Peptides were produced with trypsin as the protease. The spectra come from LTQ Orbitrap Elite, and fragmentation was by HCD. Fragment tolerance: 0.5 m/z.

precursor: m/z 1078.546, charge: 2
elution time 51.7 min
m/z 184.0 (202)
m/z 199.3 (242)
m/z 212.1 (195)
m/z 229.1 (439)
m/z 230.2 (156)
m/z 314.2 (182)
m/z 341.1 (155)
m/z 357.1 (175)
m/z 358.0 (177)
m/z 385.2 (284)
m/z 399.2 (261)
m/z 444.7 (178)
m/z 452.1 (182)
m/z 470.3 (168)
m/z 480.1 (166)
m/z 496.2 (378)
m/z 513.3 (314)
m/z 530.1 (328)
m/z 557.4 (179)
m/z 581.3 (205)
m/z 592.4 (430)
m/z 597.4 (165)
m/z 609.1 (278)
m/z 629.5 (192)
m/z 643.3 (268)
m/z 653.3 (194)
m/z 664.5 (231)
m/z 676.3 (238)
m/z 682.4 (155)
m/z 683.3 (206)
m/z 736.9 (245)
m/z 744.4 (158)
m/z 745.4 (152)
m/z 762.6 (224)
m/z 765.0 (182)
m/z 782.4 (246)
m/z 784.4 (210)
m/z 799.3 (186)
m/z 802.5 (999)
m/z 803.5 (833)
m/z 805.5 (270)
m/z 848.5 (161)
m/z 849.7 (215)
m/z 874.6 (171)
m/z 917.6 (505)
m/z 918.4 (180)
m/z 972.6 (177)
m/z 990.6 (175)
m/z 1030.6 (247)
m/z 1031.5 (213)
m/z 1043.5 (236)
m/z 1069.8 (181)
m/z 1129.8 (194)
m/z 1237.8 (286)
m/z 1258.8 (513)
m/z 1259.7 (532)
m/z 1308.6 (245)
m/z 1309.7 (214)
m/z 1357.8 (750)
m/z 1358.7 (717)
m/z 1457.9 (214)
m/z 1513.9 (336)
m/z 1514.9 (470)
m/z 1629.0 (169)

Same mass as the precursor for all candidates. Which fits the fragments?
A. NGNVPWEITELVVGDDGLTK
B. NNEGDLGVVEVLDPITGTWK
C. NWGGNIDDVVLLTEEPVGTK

B - NNEGDLGVVEVLDPITGTWK.

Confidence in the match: firm
Ions assigned:
* 212.1 = b2-17
* 229.1 = b2
* 513.3 = b5-17
* 530.1 = b5
* 592.4 = y5
* 643.3 = b6
* 682.4 = b7-18
* 683.3 = b7-17
* 782.4 = b8-17
* 784.4 = y7-18
* 799.3 = b8
* 802.5 = y7
* 917.6 = y8
* 918.4 = y8 iso1
* 1030.6 = y9
* 1069.8 = p-18^2
* 1129.8 = y10
* 1258.8 = y11
* 1357.8 = y12
* 1358.7 = y12 iso1
* 1513.9 = y14